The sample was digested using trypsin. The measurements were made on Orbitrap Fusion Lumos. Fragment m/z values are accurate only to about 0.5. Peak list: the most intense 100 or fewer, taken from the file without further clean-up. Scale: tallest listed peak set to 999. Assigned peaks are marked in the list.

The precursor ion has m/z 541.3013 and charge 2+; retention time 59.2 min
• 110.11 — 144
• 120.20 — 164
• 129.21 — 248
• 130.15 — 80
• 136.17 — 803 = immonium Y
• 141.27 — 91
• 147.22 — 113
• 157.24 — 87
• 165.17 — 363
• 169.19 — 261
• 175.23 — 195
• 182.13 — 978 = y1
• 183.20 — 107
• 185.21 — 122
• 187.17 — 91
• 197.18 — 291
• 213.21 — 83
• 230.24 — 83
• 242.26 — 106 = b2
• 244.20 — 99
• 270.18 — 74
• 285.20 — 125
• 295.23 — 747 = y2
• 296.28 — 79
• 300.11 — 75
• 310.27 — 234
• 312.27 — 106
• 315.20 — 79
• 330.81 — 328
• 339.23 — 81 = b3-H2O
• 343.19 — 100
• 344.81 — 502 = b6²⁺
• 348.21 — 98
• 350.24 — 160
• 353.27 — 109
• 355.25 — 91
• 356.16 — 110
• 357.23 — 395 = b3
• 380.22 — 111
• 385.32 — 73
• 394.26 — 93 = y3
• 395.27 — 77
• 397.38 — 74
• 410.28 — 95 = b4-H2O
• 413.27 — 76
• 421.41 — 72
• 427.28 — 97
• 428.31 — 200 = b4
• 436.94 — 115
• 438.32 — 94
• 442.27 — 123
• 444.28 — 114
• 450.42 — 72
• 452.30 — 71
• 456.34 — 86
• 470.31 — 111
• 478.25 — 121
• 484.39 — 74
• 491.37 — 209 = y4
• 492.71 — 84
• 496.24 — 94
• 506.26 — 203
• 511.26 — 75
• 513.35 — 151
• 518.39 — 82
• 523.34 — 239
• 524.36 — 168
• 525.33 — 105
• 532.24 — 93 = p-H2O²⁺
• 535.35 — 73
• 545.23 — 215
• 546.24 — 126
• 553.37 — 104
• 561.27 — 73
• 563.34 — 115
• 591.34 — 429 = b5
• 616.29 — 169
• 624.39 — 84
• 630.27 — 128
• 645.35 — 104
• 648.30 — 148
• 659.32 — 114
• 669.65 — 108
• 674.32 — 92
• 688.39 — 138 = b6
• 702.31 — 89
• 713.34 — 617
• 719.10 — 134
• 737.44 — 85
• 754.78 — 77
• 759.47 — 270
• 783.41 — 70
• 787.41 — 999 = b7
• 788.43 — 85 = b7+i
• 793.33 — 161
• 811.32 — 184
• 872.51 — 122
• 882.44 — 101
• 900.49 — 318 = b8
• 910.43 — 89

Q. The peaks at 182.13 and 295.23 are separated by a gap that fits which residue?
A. The spacing comes out at 113.10. That corresponds to leucine or isoleucine (L/I), residue mass 113.08.

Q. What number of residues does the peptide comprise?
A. 9 residues.

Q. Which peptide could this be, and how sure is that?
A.
1. LKDAYPVLY: 0.99

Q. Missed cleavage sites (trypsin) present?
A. Missed cleavages: 1; C-terminal to K2.

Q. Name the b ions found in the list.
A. b2, b3, b4, b5, b6, b7 and b8.

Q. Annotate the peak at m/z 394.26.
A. m/z 394.26 represents y3, namely the last 3 residues (VLY), charge 1+.

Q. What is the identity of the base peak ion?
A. m/z 787.41: b7, the first 7 residues (LKDAYPV), charge 1+.